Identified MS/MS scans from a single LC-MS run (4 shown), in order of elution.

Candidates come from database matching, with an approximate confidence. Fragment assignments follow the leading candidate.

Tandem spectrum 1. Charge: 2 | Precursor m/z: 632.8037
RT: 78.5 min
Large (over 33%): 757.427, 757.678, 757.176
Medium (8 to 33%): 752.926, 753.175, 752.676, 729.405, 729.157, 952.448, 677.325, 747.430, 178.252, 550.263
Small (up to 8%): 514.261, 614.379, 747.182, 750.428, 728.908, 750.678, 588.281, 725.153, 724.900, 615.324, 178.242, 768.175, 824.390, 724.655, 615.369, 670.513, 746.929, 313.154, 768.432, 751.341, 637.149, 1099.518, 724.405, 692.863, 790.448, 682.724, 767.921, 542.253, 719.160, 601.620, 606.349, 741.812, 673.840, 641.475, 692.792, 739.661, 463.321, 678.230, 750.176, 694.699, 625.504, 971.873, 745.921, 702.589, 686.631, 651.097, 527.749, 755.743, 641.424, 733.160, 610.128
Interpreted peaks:
313.154  y2
588.281  y4
751.341  y5
514.261  b5
677.325  b6
824.390  b7
952.448  b8
1099.518  b9
550.263  b9^2
Top candidate: KENAAYFQFF (confidence 90%)
Measured neutral mass: 1263.593 Da

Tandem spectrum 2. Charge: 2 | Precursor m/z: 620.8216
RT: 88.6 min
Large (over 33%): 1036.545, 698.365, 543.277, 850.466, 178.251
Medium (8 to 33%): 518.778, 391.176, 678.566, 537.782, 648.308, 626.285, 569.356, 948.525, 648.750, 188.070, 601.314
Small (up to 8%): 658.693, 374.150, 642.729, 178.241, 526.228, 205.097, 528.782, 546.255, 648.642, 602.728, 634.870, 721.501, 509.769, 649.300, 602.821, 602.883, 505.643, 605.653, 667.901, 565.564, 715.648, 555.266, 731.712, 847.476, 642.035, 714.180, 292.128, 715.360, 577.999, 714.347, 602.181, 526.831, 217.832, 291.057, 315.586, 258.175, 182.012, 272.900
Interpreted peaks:
205.097  y1
391.176  y2
601.314  y4
698.365  y5
543.277  b5
850.466  b8
1036.545  b9
518.778  b9^2
509.769  b9-H2O^2
Top candidate: KEGDLPPLWW (confidence 90%)
Measured neutral mass: 1239.629 Da

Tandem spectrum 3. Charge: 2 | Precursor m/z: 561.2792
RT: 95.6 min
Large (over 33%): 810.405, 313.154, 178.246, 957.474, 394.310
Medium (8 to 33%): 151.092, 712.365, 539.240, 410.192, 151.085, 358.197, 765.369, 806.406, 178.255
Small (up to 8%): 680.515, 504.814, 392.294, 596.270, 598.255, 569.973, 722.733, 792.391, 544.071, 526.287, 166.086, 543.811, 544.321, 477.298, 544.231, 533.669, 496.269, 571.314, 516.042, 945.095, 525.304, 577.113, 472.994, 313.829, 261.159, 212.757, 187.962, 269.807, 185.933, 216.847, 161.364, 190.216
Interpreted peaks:
410.192  y3
596.270  y4
806.406  y6
526.287  b5
712.365  b6
Top candidate: SEVPIWLDY (confidence 90%)
Measured neutral mass: 1120.544 Da

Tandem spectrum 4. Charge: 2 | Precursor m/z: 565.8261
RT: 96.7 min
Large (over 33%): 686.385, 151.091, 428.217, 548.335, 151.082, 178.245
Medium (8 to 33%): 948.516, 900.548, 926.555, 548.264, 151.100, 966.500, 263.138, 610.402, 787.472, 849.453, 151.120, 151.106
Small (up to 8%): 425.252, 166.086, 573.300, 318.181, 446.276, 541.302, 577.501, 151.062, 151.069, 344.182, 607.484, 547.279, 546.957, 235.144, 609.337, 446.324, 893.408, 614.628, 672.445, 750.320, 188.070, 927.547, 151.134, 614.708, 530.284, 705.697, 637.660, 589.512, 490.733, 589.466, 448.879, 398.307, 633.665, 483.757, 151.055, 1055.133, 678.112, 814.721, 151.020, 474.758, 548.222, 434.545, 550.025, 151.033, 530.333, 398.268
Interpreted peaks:
318.181  y2
446.276  y3
672.445  y5
787.472  y6
900.548  y7
344.182  b3
926.555  b8
Top candidate: TELDILKLW (confidence 90%)
Measured neutral mass: 1129.638 Da

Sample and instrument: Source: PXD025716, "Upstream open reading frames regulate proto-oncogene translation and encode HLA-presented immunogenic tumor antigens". Organism: Homo sapiens. The sample: material: CD34-enriched hematopoietic progenitor cells from mobilized blood; clinical group: benign (no hematological malignancy); extract: HLA class I peptides (W6/32 immunoaffinity); method: nano-LC-MS/MS, Orbitrap Fusion Lumos, CID, positive. Which protease was used? None; the peptides were measured undigested. The technique used to fragment the peptides was CID.